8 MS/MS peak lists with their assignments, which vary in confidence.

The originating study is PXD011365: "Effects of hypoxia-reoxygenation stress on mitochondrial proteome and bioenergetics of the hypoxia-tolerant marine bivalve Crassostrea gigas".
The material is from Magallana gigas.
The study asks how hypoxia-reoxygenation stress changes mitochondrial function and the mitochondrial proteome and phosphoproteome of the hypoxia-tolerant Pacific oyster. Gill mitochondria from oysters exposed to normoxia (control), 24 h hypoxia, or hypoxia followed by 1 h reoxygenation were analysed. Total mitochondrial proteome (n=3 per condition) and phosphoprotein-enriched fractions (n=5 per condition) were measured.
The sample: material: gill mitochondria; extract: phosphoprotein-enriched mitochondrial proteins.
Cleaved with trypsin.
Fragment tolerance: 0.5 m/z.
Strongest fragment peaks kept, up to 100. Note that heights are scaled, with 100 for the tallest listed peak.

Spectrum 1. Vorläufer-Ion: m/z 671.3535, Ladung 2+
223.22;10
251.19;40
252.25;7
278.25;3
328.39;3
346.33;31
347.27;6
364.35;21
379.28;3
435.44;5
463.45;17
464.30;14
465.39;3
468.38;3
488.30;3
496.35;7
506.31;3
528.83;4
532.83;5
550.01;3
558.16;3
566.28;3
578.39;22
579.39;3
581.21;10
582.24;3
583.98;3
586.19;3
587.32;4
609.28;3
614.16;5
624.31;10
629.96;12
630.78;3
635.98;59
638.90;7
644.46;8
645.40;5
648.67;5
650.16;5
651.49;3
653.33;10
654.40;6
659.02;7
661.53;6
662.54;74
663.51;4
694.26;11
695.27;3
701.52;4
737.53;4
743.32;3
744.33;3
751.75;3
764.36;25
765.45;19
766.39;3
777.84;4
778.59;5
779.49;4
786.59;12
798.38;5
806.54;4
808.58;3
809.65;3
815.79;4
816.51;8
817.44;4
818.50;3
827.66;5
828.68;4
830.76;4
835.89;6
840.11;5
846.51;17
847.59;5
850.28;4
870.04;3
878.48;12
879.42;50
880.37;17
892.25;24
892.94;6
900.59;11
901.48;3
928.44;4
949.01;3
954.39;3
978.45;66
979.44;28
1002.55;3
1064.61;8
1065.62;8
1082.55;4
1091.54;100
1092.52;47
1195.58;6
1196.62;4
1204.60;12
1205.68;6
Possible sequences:
  HLIVN[+0.9840]SNVWMK [0.95]
Measured neutral mass: 1340.692 Da
Peaks accounted for: y2 = 278.25 | y6 = 764.36 | y7 = 879.42 | y8 = 978.45 | y9 = 1091.54 | y10 = 1204.60 | b2 = 251.19 | b3 = 364.35 | b4 = 463.45 | b5 = 578.39 | b8 = 878.48 | b9 = 1064.61 | b10 = 1195.58 | b3-H2O = 346.33 | a2 = 223.22 | prec-H2O++ = 662.54 | b5 isotope = 579.39 | y7 isotope = 880.37 | y8 isotope = 979.44 | y9 isotope = 1092.52 | b10 isotope = 1196.62 | y10 isotope = 1205.68

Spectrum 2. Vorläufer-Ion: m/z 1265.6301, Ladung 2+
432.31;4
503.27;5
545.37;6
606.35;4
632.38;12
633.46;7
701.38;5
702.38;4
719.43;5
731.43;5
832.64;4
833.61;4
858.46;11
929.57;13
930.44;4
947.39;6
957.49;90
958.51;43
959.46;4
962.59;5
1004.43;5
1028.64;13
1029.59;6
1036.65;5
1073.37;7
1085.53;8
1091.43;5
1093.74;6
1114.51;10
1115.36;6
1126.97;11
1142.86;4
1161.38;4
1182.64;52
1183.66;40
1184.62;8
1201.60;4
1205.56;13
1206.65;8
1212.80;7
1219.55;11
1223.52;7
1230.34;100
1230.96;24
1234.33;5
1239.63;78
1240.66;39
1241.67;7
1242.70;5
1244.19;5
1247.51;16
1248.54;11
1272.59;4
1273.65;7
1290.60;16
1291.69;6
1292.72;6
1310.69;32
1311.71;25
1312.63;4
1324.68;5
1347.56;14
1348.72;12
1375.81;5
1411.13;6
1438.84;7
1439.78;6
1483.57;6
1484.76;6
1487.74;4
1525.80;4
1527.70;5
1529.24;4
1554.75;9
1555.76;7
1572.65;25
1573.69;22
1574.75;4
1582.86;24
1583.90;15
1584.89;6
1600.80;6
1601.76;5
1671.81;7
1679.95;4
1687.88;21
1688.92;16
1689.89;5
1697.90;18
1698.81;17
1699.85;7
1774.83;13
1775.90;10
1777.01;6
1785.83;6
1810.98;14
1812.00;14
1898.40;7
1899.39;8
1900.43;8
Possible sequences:
  EEAEFIIDGSQAGPGAPEVSLTGVR selected as M+1 [0.99]
Measured neutral mass: 2529.246 Da (M+1 peak)
Peaks accounted for: y4 = 432.31 | y5 = 545.37 | y6 = 632.38 | y7 = 731.43 | y9 = 957.49 | y10 = 1028.64 | y11 = 1085.53 | y12 = 1182.64 | y13 = 1239.63 | y14 = 1310.69 | y15 = 1438.84 | y16 = 1525.80 | y17 = 1582.86 | y18 = 1697.90 | y19 = 1810.98 | y20++ = 962.59 | b5 = 606.35 | b6 = 719.43 | b8 = 947.39 | b9 = 1004.43 | b10 = 1091.43 | b11 = 1219.55 | b12 = 1290.60 | b13 = 1347.56 | b16 = 1572.65 | b6-H2O = 701.38 | b8-H2O = 929.57 | b11-H2O = 1201.60 | b12-H2O = 1272.59 | b12-NH3 = 1273.65 | b15-H2O = 1483.57 | b16-H2O = 1554.75 | y9 isotope = 958.51 | y10 isotope = 1029.59 | y12 isotope = 1183.66 | y13 isotope = 1240.66 | b12 isotope = 1291.69 | y14 isotope = 1311.71 | b13 isotope = 1348.72 | y15 isotope = 1439.78 | b16 isotope = 1573.69 | y17 isotope = 1583.90 | y18 isotope = 1698.81 | y19 isotope = 1812.00

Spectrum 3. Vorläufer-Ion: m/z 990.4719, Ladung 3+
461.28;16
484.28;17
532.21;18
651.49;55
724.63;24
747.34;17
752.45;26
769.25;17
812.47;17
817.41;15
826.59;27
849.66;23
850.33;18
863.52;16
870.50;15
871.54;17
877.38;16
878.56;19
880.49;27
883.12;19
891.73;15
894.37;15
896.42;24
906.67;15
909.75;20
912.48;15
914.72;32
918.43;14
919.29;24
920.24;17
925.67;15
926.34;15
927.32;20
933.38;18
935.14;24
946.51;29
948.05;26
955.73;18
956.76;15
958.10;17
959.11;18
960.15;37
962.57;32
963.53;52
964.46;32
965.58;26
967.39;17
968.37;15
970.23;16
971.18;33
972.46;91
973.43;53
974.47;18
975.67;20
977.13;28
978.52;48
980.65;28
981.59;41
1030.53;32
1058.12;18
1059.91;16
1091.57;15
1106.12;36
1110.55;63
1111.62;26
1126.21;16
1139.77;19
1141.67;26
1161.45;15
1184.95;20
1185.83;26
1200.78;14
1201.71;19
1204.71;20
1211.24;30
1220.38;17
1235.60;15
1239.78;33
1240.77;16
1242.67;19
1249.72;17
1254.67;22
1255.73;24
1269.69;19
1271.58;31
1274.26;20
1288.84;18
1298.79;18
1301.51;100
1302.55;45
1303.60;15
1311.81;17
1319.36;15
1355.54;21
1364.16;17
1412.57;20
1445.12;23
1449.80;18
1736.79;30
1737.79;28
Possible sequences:
  IMNELSAN[+0.9840]GVQIYSFPIDDETVAEANK [0.80]
  none of these [0.20]
Measured neutral mass: 2968.394 Da
Peaks accounted for: y4 = 461.28 | y5 = 532.21 | y10 = 1091.57 | y11 = 1204.71 | y12 = 1301.51 | y12++ = 651.49 | y16++ = 906.67 | y20++ = 1106.12 | y21++ = 1141.67 | y22++ = 1184.95 | b10 = 1030.53 | b12 = 1271.58 | b20-H2O++ = 1110.55 | y12 isotope = 1302.55

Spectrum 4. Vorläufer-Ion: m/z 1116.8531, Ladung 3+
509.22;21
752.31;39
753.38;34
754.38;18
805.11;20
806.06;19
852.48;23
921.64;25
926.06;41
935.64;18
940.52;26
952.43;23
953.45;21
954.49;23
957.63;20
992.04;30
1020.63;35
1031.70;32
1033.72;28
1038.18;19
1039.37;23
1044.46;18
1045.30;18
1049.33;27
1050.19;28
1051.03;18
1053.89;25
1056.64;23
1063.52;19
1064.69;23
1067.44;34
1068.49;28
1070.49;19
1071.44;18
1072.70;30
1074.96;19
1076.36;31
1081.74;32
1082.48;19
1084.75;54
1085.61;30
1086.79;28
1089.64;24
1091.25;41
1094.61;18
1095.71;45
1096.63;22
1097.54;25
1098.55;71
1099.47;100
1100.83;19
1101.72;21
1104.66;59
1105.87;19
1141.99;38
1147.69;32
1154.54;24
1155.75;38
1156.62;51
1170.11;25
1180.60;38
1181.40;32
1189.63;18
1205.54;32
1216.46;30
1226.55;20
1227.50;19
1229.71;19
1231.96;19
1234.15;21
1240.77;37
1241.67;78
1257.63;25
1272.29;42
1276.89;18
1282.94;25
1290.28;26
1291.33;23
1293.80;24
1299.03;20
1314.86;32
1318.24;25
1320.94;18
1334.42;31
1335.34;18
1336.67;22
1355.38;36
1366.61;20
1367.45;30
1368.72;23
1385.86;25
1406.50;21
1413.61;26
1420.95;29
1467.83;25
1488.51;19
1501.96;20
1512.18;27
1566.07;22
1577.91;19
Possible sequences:
  SMPN[+0.9840]PIEVAVDSEEQLNQWLDSIDQC[+57.0215]TTK [0.35]
  SMPNPIEVAVDSEEQLN[+0.9840]QWLDSIDQC[+57.0215]TTK [0.25]
  SMPNPIEVAVDSEEQ[+0.9840]LNQWLDSIDQC[+57.0215]TTK [0.15]
  SMPNPIEVAVDSEEQLNQ[+0.9840]WLDSIDQC[+57.0215]TTK [0.10]
  none of these [0.15]
Measured neutral mass: 3347.537 Da
Peaks accounted for for the first candidate: y4 = 509.22 | y6 = 752.31 | y8 = 952.43 | y9 = 1067.44 | y10 = 1180.60 | y11 = 1366.61 | y19++ = 1155.75 | y20++ = 1205.54 | y21++ = 1240.77 | y27++ = 1566.07 | b9 = 940.52 | b10 = 1039.37 | b11 = 1154.54 | b12 = 1241.67 | b18++ = 992.04 | b20++ = 1141.99 | b23++ = 1299.03 | b25++ = 1420.95 | b8-NH3 or y14-H2O++ = 852.48 | y22++ or b23-H2O++ = 1290.28 | y9 isotope = 1068.49

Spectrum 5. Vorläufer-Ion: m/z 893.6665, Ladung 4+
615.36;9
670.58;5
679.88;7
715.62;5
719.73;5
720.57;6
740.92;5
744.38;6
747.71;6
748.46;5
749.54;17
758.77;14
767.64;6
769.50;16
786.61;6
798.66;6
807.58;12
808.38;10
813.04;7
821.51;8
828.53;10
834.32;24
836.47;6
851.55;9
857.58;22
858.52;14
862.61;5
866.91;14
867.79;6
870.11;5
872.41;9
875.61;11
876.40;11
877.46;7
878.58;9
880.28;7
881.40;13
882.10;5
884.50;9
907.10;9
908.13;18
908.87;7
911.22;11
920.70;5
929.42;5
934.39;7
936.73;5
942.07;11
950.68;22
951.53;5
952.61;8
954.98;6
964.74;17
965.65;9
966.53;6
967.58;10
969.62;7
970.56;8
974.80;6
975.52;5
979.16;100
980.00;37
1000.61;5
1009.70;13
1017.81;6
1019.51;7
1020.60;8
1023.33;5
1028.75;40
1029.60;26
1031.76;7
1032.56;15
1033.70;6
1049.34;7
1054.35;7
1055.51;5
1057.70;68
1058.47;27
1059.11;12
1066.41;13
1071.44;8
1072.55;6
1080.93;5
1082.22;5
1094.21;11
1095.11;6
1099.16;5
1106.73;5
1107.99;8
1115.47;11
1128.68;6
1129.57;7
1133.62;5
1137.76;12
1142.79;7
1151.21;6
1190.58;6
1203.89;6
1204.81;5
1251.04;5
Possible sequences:
  YNLGNSVYC[+57.0215]PESMVGSVNSAMLTYFLVDHFR selected as M+1 [0.40]
  YN[+0.9840]LGNSVYC[+57.0215]PESMVGSVNSAMLTYFLVDHFR [0.25]
  YNLGN[+0.9840]SVYC[+57.0215]PESMVGSVNSAMLTYFLVDHFR [0.20]
  none of these [0.15]
Measured neutral mass: 3570.637 Da (M+1 peak)
Peaks accounted for for the first candidate: y14++ = 857.58 | y15++ = 907.10 | y16++ = 950.68 | y17++ = 979.16 | y18++ = 1028.75 | y19++ = 1094.21 | y20++ = 1137.76 | y22+++ = 834.32 | b7 = 748.46 | b9 = 1071.44 | b9 isotope = 1072.55

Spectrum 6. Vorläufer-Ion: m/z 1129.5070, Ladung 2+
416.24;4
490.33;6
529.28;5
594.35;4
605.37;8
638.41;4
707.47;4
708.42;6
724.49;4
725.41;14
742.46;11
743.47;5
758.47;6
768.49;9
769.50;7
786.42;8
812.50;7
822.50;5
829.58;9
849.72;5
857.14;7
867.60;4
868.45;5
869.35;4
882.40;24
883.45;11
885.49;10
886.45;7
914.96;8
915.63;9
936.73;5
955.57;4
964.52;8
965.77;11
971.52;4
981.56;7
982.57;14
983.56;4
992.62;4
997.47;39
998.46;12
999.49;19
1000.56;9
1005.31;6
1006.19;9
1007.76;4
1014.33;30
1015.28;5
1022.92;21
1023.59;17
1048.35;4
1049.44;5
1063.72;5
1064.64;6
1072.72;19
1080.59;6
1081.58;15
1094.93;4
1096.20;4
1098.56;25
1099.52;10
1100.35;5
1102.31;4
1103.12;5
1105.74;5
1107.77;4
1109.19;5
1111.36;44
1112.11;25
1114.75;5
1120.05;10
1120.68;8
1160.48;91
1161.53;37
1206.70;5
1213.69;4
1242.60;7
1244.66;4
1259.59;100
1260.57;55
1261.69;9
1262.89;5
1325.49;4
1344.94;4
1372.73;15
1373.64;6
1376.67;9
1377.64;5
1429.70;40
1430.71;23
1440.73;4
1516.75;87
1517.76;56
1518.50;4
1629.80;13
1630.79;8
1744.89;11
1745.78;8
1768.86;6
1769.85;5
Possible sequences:
  NVN[+0.9840]GQDISGIVYDNYDDVEK [0.90]
  NVNGQ[+0.9840]DISGIVYDNYDDVEK [0.05]
Measured neutral mass: 2256.999 Da
Peaks accounted for for the first candidate: y4 = 490.33 | y5 = 605.37 | y6 = 768.49 | y7 = 882.40 | y8 = 997.47 | y9 = 1160.48 | y10 = 1259.59 | y11 = 1372.73 | y12 = 1429.70 | y13 = 1516.75 | y14 = 1629.80 | y15 = 1744.89 | y17++ = 965.77 | y18++ = 1022.92 | y19++ = 1072.72 | b7 = 742.46 | b8 = 829.58 | b9 = 886.45 | b10 = 999.49 | b11 = 1098.56 | b13 = 1376.67 | b16 = 1768.86 | y10-NH3 = 1242.60 | b7-H2O = 724.49 | b7-NH3 = 725.41 | b8-NH3 = 812.50 | b9-H2O = 868.45 | b10-H2O = 981.56 | b10-NH3 = 982.57 | b11-H2O = 1080.59 | b11-NH3 = 1081.58 | b12-NH3 = 1244.66 | a10 = 971.52 | prec-H2O++ = 1120.68 | b7 isotope = 743.47 | y7 isotope = 883.45 | b10-NH3 isotope = 983.56 | y8 isotope = 998.46 | b10 isotope = 1000.56 | b11 isotope = 1099.52 | y9 isotope = 1161.53 | y10 isotope = 1260.57 | y11 isotope = 1373.64 | b13 isotope = 1377.64 | y12 isotope = 1430.71 | y13 isotope = 1517.76 | y14 isotope = 1630.79 | y15 isotope = 1745.78 | b16 isotope = 1769.85

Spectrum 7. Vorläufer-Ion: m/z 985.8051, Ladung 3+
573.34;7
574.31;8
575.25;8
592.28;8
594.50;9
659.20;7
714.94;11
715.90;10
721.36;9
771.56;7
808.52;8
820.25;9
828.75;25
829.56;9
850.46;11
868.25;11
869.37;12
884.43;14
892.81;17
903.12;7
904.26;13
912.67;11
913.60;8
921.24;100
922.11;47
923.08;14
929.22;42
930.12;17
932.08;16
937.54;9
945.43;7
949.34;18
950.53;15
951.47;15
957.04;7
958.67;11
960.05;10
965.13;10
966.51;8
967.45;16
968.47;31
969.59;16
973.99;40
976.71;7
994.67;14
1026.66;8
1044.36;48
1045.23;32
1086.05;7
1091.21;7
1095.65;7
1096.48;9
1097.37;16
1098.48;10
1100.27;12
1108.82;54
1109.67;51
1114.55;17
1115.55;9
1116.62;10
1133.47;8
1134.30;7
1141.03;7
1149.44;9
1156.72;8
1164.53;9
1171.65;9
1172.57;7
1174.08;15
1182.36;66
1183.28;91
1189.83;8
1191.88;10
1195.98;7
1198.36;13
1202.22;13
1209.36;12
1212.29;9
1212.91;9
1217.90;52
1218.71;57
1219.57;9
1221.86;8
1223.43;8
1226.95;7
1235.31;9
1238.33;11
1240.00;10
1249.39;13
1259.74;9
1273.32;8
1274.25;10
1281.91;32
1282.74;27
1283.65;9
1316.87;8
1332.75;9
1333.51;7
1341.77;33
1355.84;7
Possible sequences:
  SGTFQAFEVFGQNLLQN[+0.9840]EHYASPDVR [0.45]
  SGTFQAFEVFGQN[+0.9840]LLQNEHYASPDVR [0.10]
  SGTFQAFEVFGQNLLQ[+0.9840]NEHYASPDVR [0.10]
  none of these [0.35]
Measured neutral mass: 2954.393 Da
Peaks accounted for for the first candidate: y5 = 573.34 | y16++ = 921.24 | y18++ = 1044.36 | y19++ = 1108.82 | y20++ = 1182.36 | y21++ = 1217.90 | y22++ = 1281.91 | y23++ = 1355.84 | y25+++ = 957.04 | b6 = 592.28 | b8 = 868.25 | b9 = 967.45 | b10 = 1114.55 | b20++ = 1156.72 | b24++ = 1341.77 | b6-H2O = 574.31 | b7-H2O = 721.36 | b10-H2O = 1096.48 | b10 isotope = 1115.55

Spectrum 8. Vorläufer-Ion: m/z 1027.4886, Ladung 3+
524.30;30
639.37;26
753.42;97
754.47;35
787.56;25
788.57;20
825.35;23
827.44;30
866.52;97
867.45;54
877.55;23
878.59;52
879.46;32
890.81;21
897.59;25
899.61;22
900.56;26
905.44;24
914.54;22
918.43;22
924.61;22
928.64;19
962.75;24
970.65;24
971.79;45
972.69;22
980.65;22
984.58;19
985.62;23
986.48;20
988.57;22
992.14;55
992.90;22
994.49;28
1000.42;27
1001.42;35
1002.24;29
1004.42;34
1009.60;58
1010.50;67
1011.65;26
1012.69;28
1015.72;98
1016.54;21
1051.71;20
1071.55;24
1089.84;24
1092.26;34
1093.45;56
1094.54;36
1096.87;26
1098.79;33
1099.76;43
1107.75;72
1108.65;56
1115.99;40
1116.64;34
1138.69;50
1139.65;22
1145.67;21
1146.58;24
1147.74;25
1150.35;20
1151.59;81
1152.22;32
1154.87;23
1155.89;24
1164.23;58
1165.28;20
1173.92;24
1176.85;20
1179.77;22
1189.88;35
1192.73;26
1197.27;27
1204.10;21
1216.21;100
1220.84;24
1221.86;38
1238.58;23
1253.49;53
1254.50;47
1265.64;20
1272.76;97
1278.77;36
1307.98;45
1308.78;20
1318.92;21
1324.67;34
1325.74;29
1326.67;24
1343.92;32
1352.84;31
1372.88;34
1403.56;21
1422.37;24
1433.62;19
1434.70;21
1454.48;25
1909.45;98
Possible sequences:
  MLESHISVLQSGSEQEAC[+57.0215]NILNDFTTR selected as M+1 [0.55]
  MLESHISVLQSGSEQEAC[+57.0215]NILN[+0.9840]DFTTR [0.15]
  MLESHISVLQSGSEQ[+0.9840]EAC[+57.0215]NILNDFTTR [0.10]
  MLESHISVLQSGSEQEAC[+57.0215]N[+0.9840]ILNDFTTR [0.05]
  none of these [0.15]
Measured neutral mass: 3079.444 Da (M+1 peak)
Peaks accounted for for the first candidate: y4 = 524.30 | y5 = 639.37 | y6 = 753.42 | y7 = 866.52 | y9 = 1093.45 | y10 = 1253.49 | y11 = 1324.67 | y15++ = 899.61 | y17++ = 971.79 | y19++ = 1092.26 | b8 = 897.59 | b9 = 1010.50 | b10 = 1138.69 | b16++ = 878.59 | b20++ = 1107.75 | b21++ = 1164.23 | b23++ = 1278.77 | b12-NH3 = 1265.64 | y6 isotope = 754.47 | y7 isotope = 867.45 | b9 isotope = 1011.65 | y9 isotope = 1094.54 | b10 isotope = 1139.65 | y10 isotope = 1254.50 | y11 isotope = 1325.74